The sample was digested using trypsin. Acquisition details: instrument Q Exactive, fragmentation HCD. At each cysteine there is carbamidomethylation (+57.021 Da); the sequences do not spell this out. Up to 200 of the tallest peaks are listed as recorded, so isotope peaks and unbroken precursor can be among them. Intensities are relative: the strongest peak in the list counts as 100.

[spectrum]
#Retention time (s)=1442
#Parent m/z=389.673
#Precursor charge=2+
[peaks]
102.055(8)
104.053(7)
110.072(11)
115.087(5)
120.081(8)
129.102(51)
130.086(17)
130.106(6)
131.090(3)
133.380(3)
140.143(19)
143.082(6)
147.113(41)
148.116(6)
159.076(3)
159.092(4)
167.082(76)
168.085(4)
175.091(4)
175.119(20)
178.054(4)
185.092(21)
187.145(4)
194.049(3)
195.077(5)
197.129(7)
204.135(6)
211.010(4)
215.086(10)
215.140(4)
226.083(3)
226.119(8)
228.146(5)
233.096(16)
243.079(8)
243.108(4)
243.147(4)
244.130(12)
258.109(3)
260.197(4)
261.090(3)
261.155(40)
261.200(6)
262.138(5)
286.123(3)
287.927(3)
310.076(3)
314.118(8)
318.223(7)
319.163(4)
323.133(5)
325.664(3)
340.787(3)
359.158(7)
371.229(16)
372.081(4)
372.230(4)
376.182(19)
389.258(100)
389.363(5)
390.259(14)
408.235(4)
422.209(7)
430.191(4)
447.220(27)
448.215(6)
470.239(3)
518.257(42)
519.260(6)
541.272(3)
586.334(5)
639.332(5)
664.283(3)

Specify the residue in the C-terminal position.
It is lysine (K).

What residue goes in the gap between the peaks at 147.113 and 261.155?
The observed gap, 114.042, agrees with the residue mass of asparagine (N), 114.043.

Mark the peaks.
* 147.113 = y1
* 261.155 = y2
* 376.182 = y3
* 447.220 = y4
* 518.257 = y5
* 261.090 = b2
* 129.102 = y1-H2O
* 130.086 = y1-NH3
* 243.147 = y2-H2O
* 244.130 = y2-NH3
* 359.158 = y3-NH3
* 430.191 = y4-NH3
* 243.079 = b2-H2O
* 314.118 = b3-H2O
* 102.055 = a1
* 233.096 = a2
* 258.109 = internal-AAD
* 104.053 = imm M
* 130.106 = y1-H2O M+1
* 131.090 = y1-NH3 M+1
* 148.116 = y1 M+1
* 519.260 = y5 M+1

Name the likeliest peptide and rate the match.
EMAADNK
How sure: very strong

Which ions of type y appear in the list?
y1, y2, y3, y4 and y5.

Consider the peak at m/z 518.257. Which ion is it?
m/z 518.257 is assigned as y5, that is, the last 5 residues (AADNK), charge 1+.